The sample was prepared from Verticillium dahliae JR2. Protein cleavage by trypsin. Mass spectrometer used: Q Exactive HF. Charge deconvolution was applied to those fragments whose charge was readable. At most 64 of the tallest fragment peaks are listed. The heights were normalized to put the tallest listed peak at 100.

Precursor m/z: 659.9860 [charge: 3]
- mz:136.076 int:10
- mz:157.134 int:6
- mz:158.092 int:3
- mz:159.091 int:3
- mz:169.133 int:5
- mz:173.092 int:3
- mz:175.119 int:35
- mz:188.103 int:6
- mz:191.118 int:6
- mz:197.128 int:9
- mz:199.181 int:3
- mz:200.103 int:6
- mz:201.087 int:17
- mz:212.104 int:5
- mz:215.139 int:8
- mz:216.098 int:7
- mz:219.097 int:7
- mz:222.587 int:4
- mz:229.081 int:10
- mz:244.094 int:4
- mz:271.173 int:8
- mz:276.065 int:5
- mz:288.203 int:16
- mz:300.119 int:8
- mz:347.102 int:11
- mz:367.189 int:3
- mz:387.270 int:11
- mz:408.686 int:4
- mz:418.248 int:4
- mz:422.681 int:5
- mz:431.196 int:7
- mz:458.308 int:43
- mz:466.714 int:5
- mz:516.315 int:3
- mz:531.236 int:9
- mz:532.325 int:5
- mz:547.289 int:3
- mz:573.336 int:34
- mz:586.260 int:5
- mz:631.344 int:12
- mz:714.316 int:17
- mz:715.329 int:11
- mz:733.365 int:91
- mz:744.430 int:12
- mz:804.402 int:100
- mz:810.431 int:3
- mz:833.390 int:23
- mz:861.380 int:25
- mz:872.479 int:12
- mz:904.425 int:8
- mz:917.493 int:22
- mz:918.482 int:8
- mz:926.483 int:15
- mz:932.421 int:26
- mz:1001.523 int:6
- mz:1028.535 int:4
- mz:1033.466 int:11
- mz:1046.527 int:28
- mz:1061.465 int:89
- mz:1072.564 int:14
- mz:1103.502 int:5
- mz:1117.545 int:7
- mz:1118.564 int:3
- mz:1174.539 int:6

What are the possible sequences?
AQDRDQFAELAC[Carbamidomethyl]DAVLR (high, 99%)

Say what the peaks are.
- y1-NH3, 158.092
- AE-CO internal, 173.092
- y1, 175.119
- b2, 200.103
- AE internal, 201.087
- QD-CO internal, 216.098
- QD internal, 244.094
- y2-NH3, 271.173
- C[Carbamidomethyl]D internal, 276.065
- y2, 288.203
- AC[Carbamidomethyl]D internal, 347.102
- y6(2+), 367.189
- y3, 387.270
- b7-NH3(2+), 422.681
- b7(2+), 431.196
- y4, 458.308
- b8(2+), 466.714
- b9(2+), 531.236
- y5, 573.336
- b5, 586.260
- b6, 714.316
- y6, 733.365
- y7, 804.402
- a7, 833.390
- b7, 861.380
- a8, 904.425
- y8, 917.493
- b8, 932.421
- a9, 1033.466
- y9, 1046.527
- b9, 1061.465
- b10, 1174.539

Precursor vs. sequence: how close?
Using the theoretical m/z of 659.9864, one obtains an error of -0.6 ppm.

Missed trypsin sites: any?
Missed sites: 1, after R4.

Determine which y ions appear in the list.
y1, y2, y3, y4, y5, y6, y7, y8 and y9.

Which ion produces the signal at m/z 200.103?
That peak, m/z 200.103, is b2: the first 2 residues (AQ), charge 1+.